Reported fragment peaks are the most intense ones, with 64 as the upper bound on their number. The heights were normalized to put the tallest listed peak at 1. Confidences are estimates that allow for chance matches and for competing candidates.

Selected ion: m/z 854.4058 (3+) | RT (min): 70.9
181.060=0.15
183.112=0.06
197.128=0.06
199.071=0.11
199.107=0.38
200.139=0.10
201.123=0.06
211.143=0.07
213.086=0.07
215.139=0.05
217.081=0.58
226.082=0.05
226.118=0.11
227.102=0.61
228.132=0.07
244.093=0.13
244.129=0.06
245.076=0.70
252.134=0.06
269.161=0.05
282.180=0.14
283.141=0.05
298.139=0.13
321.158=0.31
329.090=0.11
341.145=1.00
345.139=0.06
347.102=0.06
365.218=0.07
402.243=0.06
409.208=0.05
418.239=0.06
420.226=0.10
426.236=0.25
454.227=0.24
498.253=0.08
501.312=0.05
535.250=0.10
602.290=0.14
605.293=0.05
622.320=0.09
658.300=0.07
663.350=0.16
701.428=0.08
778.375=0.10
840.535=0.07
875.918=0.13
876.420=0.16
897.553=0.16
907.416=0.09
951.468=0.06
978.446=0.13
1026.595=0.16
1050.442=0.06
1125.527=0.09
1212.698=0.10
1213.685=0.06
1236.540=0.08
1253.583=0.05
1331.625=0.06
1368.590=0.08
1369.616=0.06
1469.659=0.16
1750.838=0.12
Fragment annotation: 321.158 is y2, 420.226 is y3, 535.250 is y4, 663.350 is y5, 778.375 is y6, 907.416 is y7, 978.446 is y8, 1125.527 is y9, 1253.583 is y10, 1368.590 is y11, 1469.659 is y12, 1750.838 is y15, 875.918 is y15^2, 245.076 is b2, 1236.540 is y10-17, 217.081 is a2, 282.180 is LPA internal, 341.145 is PEN internal, 345.139 is TDQ internal, 454.227 is IPEN internal, 498.253 is PAITD internal, 622.320 is PENLPA internal, 876.420 is y15^2 M+1
Candidate sequences:
1) DEIPENLPAITDQFAEDKDVC(pam)K, 75%

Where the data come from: Source species: Vicugna pacos. Fluids centrifuged and filtered; 20 µg protein run into 10% SDS-PAGE, Coomassie stained, lane excised, reduced, alkylated, trypsin in-gel digested, Zip-Tip C18 desalted; nanoLC (EASY-nLC 1000) on Q Exactive, data-dependent MS/MS. The sample: material: follicular fluid; time: preovulatory (7-9 mm follicles). Protease: trypsin. Acquired on Q Exactive with HCD.